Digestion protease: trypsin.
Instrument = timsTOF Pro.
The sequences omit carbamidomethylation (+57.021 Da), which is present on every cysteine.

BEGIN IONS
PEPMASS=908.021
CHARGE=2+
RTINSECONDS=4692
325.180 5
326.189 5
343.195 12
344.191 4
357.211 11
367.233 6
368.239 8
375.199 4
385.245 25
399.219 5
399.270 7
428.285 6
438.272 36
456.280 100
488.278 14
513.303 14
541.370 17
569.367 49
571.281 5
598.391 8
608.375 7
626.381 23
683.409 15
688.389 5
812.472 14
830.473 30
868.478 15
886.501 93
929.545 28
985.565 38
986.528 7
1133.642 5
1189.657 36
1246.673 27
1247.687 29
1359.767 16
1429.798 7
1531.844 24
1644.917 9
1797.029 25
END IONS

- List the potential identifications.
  {"AVITAIGGFVPTSILNNK": "99%"}

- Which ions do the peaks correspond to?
  343.195  int. TAIG
367.233  b4-H2O
375.199  y3
385.245  b4
428.285  a5
438.272  b5-H2O
456.280  b5
488.278  y4
541.370  a6
569.367  b6
598.391  a7
608.375  b7-H2O
626.381  b7
683.409  b8
688.389  y6
812.472  b9-H2O
830.473  b9
868.478  y8-H2O
886.501  y8
929.545  b10
985.565  y9
1189.657  y11
1246.673  y12
1359.767  y13
1531.844  y15
1644.917  y16

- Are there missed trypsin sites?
  No missed cleavages.

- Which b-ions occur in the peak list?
  b4, b5, b6, b7, b8, b9 and b10.

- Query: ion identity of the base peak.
  The peak at m/z 456.280 comes from b5, that is, the first 5 residues (AVITA), charge 1+.